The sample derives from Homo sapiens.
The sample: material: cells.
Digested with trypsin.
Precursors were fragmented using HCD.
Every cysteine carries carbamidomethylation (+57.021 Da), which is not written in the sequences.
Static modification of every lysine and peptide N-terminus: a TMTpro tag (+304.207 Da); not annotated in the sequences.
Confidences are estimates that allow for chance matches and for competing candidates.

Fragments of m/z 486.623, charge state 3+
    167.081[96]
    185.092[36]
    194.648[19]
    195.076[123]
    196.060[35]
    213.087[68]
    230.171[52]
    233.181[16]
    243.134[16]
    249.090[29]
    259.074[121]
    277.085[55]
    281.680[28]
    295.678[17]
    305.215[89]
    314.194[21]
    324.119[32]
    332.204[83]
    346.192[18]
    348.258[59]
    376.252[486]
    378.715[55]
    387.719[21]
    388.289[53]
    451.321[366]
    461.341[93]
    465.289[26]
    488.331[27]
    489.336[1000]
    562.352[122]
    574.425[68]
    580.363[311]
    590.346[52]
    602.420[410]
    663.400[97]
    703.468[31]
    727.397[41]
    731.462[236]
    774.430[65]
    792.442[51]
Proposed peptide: ALIEM(ox)EK
Posterior probability: 0.99
Monoisotopic mass: 1456.8456 Da
Matched intensity: 81%
Backbone bonds with an ion: 6 of 6
Source protein: Non-POU domain-containing octamer-binding protein (NONO, Q15233)
Residues: 273-279
Organism: Homo sapiens
What each peak is:
243.134: int(IE)
249.090: int(EM(ox)-CO)
259.074: int(EM(ox)-H2O)
277.085: int(EM(ox))
281.680: y2-H2O++
305.215: intact tag
348.258: a1+
376.252: b1+
451.321: y1+
461.341: a2+
465.289: prec-CH4SO+++
489.336: b2+
562.352: y2-H2O+
574.425: a3+
580.363: y2+
602.420: b3+
663.400: y3-CH4SO+
703.468: a4+
727.397: y3+
731.462: b4+
792.442: y4-CH4SO+